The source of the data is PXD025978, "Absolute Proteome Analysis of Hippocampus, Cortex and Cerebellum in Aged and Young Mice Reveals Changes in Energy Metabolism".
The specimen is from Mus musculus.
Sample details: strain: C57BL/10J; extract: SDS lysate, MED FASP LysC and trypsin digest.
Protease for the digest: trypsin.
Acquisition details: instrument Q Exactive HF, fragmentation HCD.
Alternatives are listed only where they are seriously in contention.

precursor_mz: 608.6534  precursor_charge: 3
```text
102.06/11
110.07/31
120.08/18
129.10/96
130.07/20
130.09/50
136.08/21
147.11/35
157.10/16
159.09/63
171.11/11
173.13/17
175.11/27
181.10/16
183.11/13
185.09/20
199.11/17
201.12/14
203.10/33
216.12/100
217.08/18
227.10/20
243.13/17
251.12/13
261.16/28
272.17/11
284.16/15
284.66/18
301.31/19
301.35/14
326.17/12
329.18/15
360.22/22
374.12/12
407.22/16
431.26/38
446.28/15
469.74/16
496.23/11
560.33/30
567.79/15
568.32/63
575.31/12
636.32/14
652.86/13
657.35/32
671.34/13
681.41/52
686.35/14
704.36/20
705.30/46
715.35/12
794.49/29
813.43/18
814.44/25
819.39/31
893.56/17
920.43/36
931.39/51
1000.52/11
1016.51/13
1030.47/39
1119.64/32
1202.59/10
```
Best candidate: KWDTCAPEVILHAVGGK
How sure: very high
Calculated mass: 1822.9400 Da
Precursor mass error: -0.9 ppm
Matched intensity: 53%
Protein: 3'(2'),5'-bisphosphate nucleotidase 1 (Bpnt1, Q9Z0S1)
Residues the ladder does not order: K1-A6, P7-E8
Interpreted peaks:
```text
102.06/11 [imm. E]
110.07/31 [imm. H]
120.08/18 [unassigned]
129.10/96 [y1-H2O]
130.07/20 [unassigned]
130.09/50 [y1-NH3]
136.08/21 [unassigned]
147.11/35 [y1]
157.10/16 [internal-VG]
159.09/63 [imm. W]
171.11/11 [internal-AV]
173.13/17 [unassigned]
175.11/27 [unassigned]
181.10/16 [unassigned]
183.11/13 [unassigned]
185.09/20 [unassigned]
199.11/17 [internal-PE-CO]
201.12/14 [unassigned]
203.10/33 [unassigned]
216.12/100 [unassigned]
217.08/18 [internal-DT]
227.10/20 [internal-PE]
243.13/17 [unassigned]
251.12/13 [unassigned]
261.16/28 [y3]
272.17/11 [unassigned]
284.16/15 [unassigned]
284.66/18 [y6++]
301.31/19 [unassigned]
301.35/14 [unassigned]
326.17/12 [internal-PEV]
329.18/15 [unassigned]
360.22/22 [y4]
374.12/12 [unassigned]
407.22/16 [unassigned]
431.26/38 [y5]
446.28/15 [unassigned]
469.74/16 [unassigned]
496.23/11 [unassigned]
560.33/30 [y11++]
567.79/15 [unassigned]
568.32/63 [y6]
575.31/12 [unassigned]
636.32/14 [unassigned]
652.86/13 [unassigned]
657.35/32 [unassigned]
671.34/13 [unassigned]
681.41/52 [y7]
686.35/14 [unassigned]
704.36/20 [unassigned]
705.30/46 [b6]
715.35/12 [unassigned]
794.49/29 [y8]
813.43/18 [unassigned]
814.44/25 [unassigned]
819.39/31 [unassigned]
893.56/17 [y9]
920.43/36 [unassigned]
931.39/51 [b8]
1000.52/11 [unassigned]
1016.51/13 [unassigned]
1030.47/39 [b9]
1119.64/32 [y11]
1202.59/10 [unassigned]
```